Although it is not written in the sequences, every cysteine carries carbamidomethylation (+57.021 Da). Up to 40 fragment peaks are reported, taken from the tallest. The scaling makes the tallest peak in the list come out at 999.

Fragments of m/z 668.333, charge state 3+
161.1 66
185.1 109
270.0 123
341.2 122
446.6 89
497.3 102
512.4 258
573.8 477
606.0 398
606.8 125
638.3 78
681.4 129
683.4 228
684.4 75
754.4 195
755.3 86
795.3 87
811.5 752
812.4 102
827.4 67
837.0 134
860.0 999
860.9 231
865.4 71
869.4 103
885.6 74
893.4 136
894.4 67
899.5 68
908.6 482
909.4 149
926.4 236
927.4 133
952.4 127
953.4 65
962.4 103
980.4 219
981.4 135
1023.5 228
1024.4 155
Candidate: GWLR(+10.01)DPSASPGDAGEQAIR(+10.01)
Posterior probability: 99%
Other candidates: n/a
Mods: a heavy SILAC label on R4 and a heavy SILAC label on R19; Monoisotopic mass: 2001.9771 Da; Intensity explained: 35%; Neutral mass: 2001.977 Da
Fragment matches: 512.4 [y10^2], 926.4 [y9], 1023.5 [y10], 683.4 [y6 or y14^2], 980.4 [b9], 754.4 [y7], 1024.4 [y10+i], 893.4 [b8], 981.4 [b9+i], 927.4 [y9+i], 185.1 [y1], 869.4 [y8], 962.4 [b9-H2O], 497.3 [y4], 755.3 [y7+i], 638.3 [b5], 865.4 [a8], 894.4 [b8+i]

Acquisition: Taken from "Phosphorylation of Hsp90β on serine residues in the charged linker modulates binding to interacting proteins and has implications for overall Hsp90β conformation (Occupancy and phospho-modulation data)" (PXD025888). Sample origin: Homo sapiens. Analysis was carried out on Orbitrap Fusion. Fragment masses are of low resolution, good to about 0.5 m/z.